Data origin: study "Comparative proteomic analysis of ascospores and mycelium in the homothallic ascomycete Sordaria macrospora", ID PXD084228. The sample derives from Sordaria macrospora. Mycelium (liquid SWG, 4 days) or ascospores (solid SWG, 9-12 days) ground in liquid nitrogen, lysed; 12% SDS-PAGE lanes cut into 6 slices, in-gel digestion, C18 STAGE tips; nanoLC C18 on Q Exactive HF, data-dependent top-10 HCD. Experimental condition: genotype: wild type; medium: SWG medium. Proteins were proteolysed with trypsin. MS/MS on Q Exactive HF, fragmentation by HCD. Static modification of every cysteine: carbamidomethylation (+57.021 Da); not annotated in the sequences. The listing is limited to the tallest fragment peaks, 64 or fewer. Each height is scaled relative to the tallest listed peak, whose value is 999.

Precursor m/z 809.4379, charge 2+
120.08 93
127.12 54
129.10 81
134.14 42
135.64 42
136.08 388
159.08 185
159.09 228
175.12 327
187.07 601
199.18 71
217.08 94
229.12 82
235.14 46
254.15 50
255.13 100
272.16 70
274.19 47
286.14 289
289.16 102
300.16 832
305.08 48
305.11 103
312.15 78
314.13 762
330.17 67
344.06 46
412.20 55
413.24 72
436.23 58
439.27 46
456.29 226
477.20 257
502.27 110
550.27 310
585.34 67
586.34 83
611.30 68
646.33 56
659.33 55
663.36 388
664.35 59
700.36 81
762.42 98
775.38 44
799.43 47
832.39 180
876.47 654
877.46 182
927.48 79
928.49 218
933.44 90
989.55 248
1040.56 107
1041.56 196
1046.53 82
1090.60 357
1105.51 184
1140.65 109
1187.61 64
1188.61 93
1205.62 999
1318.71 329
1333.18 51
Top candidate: DALIDTINVLNFNR
Conf.: firm, 99%
Modified residues: none
Calculated monoisotopic mass: 1616.8522 Da
Precursor error: +5.6 ppm
Source protein: Cap binding protein (SMACR_04407, A0A8S8ZT57)
Organism: Sordaria macrospora
Neutral mass: 1616.861 Da
Order not fixed by the main ion series: D1-A2
Peak annotations: 175.12 -> y1 | 289.16 -> y2 | 436.23 -> y3 | 550.27 -> y4 | 663.36 -> y5 | 762.42 -> y6 | 876.47 -> y7 | 989.55 -> y8 | 1090.60 -> y9 | 1205.62 -> y10 | 1318.71 -> y11 | 187.07 -> b2 | 300.16 -> b3 | 413.24 -> b4 | 646.33 -> y5-NH3 | 1187.61 -> y10-H2O | 1188.61 -> y10-NH3 | 611.30 -> b6-H2O | 159.08 -> a2 | 272.16 -> a3 | 217.08 -> int. DT | 229.12 -> int. ID | 312.15 -> int. IDT-H2O | 330.17 -> int. IDT | 120.08 -> imm(F)
Probably mixed in: GVWSVLAYDADTVITGSADNNVR (3+), giving 274.19 -> y2 | 502.27 -> y4 | 832.39 -> y8 | 933.44 -> y9 | 1046.53 -> y10